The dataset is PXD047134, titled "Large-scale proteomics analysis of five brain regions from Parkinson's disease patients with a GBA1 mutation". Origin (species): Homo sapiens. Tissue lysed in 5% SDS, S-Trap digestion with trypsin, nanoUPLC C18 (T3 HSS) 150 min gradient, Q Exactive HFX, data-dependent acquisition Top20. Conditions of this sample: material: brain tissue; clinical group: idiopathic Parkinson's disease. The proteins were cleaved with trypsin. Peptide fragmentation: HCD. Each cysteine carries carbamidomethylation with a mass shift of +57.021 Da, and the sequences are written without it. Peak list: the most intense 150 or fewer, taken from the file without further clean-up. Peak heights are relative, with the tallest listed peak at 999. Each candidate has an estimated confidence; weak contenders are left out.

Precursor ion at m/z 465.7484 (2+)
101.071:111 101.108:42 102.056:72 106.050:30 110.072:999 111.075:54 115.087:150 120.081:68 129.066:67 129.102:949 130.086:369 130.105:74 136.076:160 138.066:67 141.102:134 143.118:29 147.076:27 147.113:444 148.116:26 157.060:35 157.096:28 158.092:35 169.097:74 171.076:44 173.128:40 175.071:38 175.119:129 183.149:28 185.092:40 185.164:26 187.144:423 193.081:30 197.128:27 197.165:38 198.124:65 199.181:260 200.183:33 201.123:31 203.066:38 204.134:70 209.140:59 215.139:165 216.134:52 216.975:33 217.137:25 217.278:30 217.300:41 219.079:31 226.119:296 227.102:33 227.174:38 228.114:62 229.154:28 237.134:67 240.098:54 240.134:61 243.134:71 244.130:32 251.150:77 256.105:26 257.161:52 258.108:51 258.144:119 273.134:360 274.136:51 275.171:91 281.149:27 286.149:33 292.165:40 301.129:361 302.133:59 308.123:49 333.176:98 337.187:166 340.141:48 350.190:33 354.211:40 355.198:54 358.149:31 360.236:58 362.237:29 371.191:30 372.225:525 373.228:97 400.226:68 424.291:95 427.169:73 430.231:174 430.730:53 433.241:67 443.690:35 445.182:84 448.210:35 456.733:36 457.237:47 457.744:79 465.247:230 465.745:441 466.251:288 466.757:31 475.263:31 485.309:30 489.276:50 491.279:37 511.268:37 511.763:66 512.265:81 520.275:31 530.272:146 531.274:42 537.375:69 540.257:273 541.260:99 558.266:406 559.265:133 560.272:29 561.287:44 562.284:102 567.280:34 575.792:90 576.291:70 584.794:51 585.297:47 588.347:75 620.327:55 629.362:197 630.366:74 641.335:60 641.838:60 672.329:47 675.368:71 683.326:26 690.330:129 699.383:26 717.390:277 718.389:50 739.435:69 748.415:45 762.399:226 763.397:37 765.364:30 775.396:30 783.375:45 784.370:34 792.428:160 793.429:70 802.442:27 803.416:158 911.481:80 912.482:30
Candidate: APSLEGTAGK
Certainty: near certain
Elemental formula: C39H67N11O15
Precursor mass error: +0.5 ppm
Intensity explained: 29%
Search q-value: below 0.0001
Observed mass: 929.482 Da
Order not shown by the fragments: G6-T7
Peak annotations: y1+ 147.11, y2+ 204.13, y3+ 275.17, y5+ 433.24, y6+ 562.28, y7+ 675.37, y8+ 762.40, y9++ 430.23, b2+ 169.10, y1-H2O+ 129.10, y1-NH3+ 130.09, y3-H2O+ 257.16, y3-NH3+ 258.14, y6-NH3++ 273.13, a2+ 141.10, prec-NH3++ 457.24, prec++ 465.75, imm(K) 101.11, imm(E) 102.06, y1-H2O+ iso1 130.11, y1+ iso1 148.12, y9++ iso1 430.73, prec++ iso1 466.25, prec++ iso2 466.76, y8+ iso1 763.40